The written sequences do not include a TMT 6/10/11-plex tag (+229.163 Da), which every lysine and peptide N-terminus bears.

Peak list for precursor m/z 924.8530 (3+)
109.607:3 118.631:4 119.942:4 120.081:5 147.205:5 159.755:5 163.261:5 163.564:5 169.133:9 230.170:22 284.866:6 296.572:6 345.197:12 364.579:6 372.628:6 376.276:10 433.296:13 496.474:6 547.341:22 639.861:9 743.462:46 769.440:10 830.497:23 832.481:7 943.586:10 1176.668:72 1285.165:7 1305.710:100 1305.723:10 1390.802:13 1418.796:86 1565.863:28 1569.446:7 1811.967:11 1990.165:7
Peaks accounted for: 120.081 = immonium F, 230.170 = whole tag, 345.197 = b1, 376.276 = y1, 433.296 = y2, 547.341 = y3, 743.462 = y5, 830.497 = y6, 943.586 = y7, 1176.668 = b6, 1305.710 = b7, 1390.802 = a8, 1418.796 = b8, 1565.863 = b9, 1811.967 = b11-H2O
Shortlist: {"DKPVYDELFYTLSPVNGK": "99%"}
Precursor mass error: +0.6 ppm | Intensity explained: 79% | Bonds covered: 11 of 17 | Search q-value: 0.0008 | Source protein: EH domain containing 4 (EHD4, A0A8C0SCG2) | Position in protein: 447-464 | Species: Canis lupus | Measured neutral mass: 2771.537 Da | Residues the ladder does not order: K2-D6, Y10-T11, P14-V15

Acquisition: Source species: Canis lupus familiaris. The sample was digested using trypsin. These spectra were measured on Orbitrap Fusion Lumos.